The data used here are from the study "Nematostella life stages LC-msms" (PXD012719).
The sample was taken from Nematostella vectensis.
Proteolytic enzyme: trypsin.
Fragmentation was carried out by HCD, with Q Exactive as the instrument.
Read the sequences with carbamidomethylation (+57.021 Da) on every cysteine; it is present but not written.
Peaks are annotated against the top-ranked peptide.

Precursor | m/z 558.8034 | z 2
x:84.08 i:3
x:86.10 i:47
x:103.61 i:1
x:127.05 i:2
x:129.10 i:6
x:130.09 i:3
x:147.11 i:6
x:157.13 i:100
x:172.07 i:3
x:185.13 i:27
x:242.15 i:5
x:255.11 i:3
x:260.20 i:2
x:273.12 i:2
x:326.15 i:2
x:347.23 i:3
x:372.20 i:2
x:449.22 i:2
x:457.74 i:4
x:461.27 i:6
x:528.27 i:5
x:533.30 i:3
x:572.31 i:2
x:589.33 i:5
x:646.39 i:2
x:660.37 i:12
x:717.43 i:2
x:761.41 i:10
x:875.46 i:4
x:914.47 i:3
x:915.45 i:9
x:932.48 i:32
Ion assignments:
mz,ion
147.11,y1 +K
260.20,y2 +L
347.23,y3 +S
461.27,y4 +N
589.33,y5 +Q
660.37,y6 +A
761.41,y7 +T
875.46,y8 +N
932.48,y9 +G
185.13,b2 +AI
242.15,b3 +G
528.27,b6 +NTA
129.10,y1-H2O
130.09,y1-NH3
572.31,y5-NH3
372.20,y7-H2O^2+
914.47,y9-H2O
915.45,y9-NH3
457.74,y9-H2O^2+
157.13,a2
172.07,int. GN
255.11,int. GNT-H2O
273.12,int. GNT
84.08,immonium K-NH3
86.10,immonium L/I
Assignment: AIGNTAQNSLK [high]
Precursor error: -1.1 ppm
Explained intensity: 96%
Cleavages seen: 9 of 10
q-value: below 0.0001
Neutral mass: 1115.592 Da
Order not shown by the fragments: A1-I2